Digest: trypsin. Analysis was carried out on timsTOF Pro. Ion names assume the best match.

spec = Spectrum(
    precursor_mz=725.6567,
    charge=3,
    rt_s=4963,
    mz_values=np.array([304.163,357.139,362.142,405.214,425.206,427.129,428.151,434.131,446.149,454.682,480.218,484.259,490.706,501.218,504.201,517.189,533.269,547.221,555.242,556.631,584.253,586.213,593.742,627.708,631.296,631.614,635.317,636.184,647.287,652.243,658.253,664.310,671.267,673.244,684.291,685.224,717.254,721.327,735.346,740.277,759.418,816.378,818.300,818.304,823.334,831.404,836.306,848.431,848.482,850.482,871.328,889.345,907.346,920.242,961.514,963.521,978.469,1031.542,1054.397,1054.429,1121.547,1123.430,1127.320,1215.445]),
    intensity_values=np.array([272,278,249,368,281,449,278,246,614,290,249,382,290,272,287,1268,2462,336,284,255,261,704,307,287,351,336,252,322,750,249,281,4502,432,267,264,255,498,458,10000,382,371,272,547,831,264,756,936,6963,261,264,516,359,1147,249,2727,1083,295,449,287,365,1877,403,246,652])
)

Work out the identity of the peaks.
| m/z | ion |
|---|---|
| 405.214 | y3 |
| 446.149 | b5 |
| 517.189 | b6 |
| 533.269 | y4 |
| 586.213 | b7-18 |
| 647.287 | y5-17 |
| 664.310 | y5 |
| 717.254 | b8-18 |
| 735.346 | y6 |
| 818.300 | b9-18 |
| 831.404 | y7-17 |
| 836.306 | b9 |
| 848.431 | y7 |
| 907.346 | b10 |
| 961.514 | y8 |
| 1121.547 | y9 |

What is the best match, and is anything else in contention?
  GADSDASMTAFC[Carbamidomethyl]LIAMQETR (99%)

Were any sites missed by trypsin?
None present.

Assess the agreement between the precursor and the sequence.
With a calculated m/z of 725.6554, the error comes to +1.9 ppm.